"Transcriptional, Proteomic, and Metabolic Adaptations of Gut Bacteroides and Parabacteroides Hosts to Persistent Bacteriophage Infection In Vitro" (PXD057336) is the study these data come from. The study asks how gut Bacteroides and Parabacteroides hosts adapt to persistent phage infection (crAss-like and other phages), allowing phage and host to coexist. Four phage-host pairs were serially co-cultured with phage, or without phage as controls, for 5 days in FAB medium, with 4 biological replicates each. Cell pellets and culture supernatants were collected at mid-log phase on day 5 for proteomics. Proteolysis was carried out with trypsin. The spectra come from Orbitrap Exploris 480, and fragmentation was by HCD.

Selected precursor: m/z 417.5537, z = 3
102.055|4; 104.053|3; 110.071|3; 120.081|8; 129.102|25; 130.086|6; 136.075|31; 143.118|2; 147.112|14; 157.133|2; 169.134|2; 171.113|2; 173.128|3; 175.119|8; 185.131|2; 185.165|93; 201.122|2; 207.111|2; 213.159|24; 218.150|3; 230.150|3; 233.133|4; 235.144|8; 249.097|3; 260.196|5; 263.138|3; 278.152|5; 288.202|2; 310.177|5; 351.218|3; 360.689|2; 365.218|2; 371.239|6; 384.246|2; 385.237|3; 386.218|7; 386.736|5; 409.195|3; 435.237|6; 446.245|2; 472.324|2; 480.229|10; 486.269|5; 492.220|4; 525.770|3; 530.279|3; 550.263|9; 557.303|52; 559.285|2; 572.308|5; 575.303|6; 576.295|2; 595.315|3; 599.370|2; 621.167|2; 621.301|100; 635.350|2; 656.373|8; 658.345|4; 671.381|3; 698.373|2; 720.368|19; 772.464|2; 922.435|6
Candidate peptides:
- VTKEEAIAMMK - 0.90
Modifications: none | Calculated monoisotopic mass: 1249.6410 Da | Share of listed intensity explained: 17% | Bonds covered: 8 of 10 | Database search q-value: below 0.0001 | Neutral mass: 1249.639 Da
Assignments:
147.112,y1+
278.152,y2+
409.195,y3+
480.229,y4+
922.435,y8+
525.770,y9++
576.295,y10++
201.122,b2+
658.345,b6+
386.218,b7++
129.102,y1-H2O+
130.086,y1-NH3+
173.128,a2+
102.055,imm(E)
104.053,imm(M)
Probably co-isolated: LVADM[+15.9949]IR (2+), giving y1+ 175.119, b2+ 213.159, y2+ 288.202, y3+ 435.237, y4+ 550.263, y5+ 621.301, y6+ 720.368